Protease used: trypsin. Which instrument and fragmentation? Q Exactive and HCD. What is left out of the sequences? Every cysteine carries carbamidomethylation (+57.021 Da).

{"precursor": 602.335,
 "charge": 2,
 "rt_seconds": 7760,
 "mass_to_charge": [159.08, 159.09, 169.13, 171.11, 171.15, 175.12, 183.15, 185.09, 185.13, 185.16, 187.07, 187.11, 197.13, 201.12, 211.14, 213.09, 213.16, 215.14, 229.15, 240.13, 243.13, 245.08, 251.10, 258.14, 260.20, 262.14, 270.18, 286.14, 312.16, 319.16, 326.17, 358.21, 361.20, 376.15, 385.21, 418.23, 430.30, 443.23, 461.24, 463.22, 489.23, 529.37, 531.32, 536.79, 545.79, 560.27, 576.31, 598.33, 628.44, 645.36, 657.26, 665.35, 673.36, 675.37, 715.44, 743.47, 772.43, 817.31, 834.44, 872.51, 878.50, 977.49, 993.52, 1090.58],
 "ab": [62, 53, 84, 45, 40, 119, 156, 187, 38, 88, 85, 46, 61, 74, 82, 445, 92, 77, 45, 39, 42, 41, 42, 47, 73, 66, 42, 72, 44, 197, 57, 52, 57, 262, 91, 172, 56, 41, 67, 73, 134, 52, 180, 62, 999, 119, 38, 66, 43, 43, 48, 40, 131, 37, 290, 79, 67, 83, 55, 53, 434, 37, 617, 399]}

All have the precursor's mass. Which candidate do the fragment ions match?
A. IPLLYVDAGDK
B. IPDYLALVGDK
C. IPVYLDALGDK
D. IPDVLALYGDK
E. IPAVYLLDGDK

Candidate B: IPDYLALVGDK. Matched b and y ion counts: 6 for A, 13 for B, 7 for C, 8 for D and 6 for E.

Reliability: 0.99
Peak annotations: 183.15 a2 | 185.09 internal PD-28 | 185.13 internal LA | 185.16 internal LV-28 | 211.14 b2 | 213.09 internal PD | 213.16 internal LV | 262.14 y2 | 270.18 internal LVG | 319.16 y3 | 326.17 b3 | 376.15 internal PDY | 385.21 internal LVGD | 418.23 y4 | 461.24 a4 | 463.22 internal DYLA | 489.23 b4 | 531.32 y5 | 536.79 y10-18^2 | 545.79 y10^2 | 560.27 internal PDYLA | 645.36 a6 | 673.36 b6 | 715.44 y7 | 878.50 y8 | 993.52 y9 | 1090.58 y10